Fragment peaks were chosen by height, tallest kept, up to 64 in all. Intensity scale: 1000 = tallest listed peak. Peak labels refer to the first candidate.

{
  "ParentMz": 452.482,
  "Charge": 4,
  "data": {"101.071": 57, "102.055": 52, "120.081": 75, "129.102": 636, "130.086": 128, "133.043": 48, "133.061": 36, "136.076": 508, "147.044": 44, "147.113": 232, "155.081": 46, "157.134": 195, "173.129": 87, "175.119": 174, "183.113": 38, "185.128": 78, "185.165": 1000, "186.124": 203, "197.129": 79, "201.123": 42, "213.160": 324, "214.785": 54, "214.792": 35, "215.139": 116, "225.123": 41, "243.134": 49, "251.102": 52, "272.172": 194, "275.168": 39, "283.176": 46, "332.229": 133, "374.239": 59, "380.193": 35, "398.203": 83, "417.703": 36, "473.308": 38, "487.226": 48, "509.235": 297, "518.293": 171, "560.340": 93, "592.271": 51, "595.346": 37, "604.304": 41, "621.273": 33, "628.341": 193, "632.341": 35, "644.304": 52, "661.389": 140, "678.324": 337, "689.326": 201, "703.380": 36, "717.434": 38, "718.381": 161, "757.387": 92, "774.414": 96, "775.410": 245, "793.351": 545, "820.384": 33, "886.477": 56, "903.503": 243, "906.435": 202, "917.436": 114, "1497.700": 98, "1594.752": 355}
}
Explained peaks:
147.113 → y1 +K
332.229 → y3 +GK
518.293 → y5 +GE
678.324 → y6 +C[Carbamidomethyl]
793.351 → y7 +D
906.435 → y8 +I
1497.700 → y13
1594.752 → y14 +P
213.160 → b2 +LV
129.102 → y1-H2O
130.086 → y1-NH3
509.235 → y9-NH3²⁺
185.165 → a2
155.081 → int. PG
186.124 → int. GK
197.129 → int. VP
283.176 → int. PGK
398.203 → int. PGKD
689.326 → int. PGKDYQ
101.071 → Imm-Q
102.055 → Imm-E
133.043 → Imm-C(cam)
136.076 → Imm-Y
Interpretation: LVPGKDYQIDC[Carbamidomethyl]GEGKK
Confidence: very strong, 99%
Runners-up: nothing close
Mods: carbamidomethylation on C11
Formula: C78H127N21O26S
Theoretical neutral mass: 1805.8982 Da
Matched intensity: 63%
Bonds covered: 8 of 15
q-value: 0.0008
Neutral mass: 1805.899 Da
Order not shown by the fragments: L1-V2, G4-Q8, G12-E13, G14-K15

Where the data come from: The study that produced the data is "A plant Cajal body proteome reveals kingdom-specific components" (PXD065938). The origin of the sample is Nicotiana benthamiana. Sample details: material: leaf; extract: streptavidin-enriched biotinylated proteins; treatment: biotin labelling; method: Q Exactive HF, top7; pooled peak list. Digestion protease: trypsin. Fragment m/z values are singly charged equivalents where a charge could be assigned, and as recorded otherwise.